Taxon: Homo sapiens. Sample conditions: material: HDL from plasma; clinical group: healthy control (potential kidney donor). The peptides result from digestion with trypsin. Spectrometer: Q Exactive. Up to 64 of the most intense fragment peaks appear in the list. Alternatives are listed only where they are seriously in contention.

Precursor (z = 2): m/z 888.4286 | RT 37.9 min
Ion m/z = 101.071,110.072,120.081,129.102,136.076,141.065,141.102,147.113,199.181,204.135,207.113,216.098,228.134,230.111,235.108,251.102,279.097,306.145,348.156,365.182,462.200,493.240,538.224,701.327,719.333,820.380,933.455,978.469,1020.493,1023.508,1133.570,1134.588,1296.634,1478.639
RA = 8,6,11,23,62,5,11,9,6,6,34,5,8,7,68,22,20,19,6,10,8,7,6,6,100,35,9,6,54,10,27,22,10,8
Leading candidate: YAASSYLSLTPEQW[+31.9898]K
Match confidence: 90%
Chemical formula: C81H118N18O27
Monoisotopic mass: 1774.8414 Da
Mass error: +0.7 ppm
Share of listed intensity explained: 80%
Bonds covered: 11 of 14
Neutral mass: 1774.843 Da
Fragment ions: 101.07 (imm Q), 129.10 (y1-18), 136.08 (imm Y), 147.11 (y1), 207.11 (a2), 230.11 (internal-AAS), 235.11 (b2), 251.10 (internal-SY), 306.15 (b3), 348.16 (y2-17), 365.18 (y2), 462.20 (b5-18), 493.24 (y3), 701.33 (y5-18), 719.33 (y5), 820.38 (y6), 933.46 (y7), 1020.49 (y8), 1133.57 (y9), 1296.63 (y10)